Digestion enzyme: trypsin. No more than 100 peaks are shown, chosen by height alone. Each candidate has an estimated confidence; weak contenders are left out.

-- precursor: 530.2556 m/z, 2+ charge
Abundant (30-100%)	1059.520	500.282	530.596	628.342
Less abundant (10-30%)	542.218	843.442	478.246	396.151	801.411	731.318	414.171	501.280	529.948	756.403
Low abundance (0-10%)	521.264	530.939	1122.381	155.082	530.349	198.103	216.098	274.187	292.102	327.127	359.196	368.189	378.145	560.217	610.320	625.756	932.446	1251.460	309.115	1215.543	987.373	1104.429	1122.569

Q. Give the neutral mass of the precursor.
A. 1058.497 Da. Working: subtract the proton mass 1.00728 from the m/z, then multiply by 2.

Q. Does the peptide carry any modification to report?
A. No, nothing to report.

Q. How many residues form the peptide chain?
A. 9 residues long.

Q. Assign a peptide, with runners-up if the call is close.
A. ESSQQPEVR - 99%

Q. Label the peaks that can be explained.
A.
SQ internal	216.098
y2	274.187
b4-H2O	414.171
y4	500.282
y4 iso1	501.280
b5-H2O	542.218
y5-H2O	610.320
y5	628.342
y6	756.403
y7	843.442
precursor	1059.520

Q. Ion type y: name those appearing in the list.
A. y2, y4, y5, y6 and y7.

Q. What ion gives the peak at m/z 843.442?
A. That's y7 at m/z 843.442, in other words the last 7 residues (SQQPEVR), charge 1+.